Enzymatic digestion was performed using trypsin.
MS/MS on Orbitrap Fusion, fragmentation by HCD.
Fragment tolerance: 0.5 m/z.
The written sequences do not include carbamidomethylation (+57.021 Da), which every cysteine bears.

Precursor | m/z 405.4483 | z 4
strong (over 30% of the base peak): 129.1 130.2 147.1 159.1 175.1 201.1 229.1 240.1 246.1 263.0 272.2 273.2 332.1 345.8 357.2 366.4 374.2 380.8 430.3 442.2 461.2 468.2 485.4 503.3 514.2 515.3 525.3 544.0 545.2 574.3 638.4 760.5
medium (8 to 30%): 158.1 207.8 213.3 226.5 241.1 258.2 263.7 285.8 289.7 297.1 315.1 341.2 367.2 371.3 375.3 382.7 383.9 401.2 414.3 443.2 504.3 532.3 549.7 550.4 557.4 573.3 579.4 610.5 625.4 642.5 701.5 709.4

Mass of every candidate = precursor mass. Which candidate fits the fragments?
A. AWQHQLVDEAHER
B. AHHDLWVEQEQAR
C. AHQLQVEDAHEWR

AHHDLWVEQEQAR (B).

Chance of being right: 99%
Fragment matches: 175.1 y1, 246.1 y2, 374.2 y3, 503.3 y4, 461.2 b4, 574.3 b5, 158.1 y1-NH3, 380.8 y6 2+ or b6 2+, 430.3 y7 2+ or b7 2+, 760.5 y6 or b6, 401.2 parent-H2O 4+, 159.1 immonium W, 375.3 y3 iso1, 504.3 y4 iso1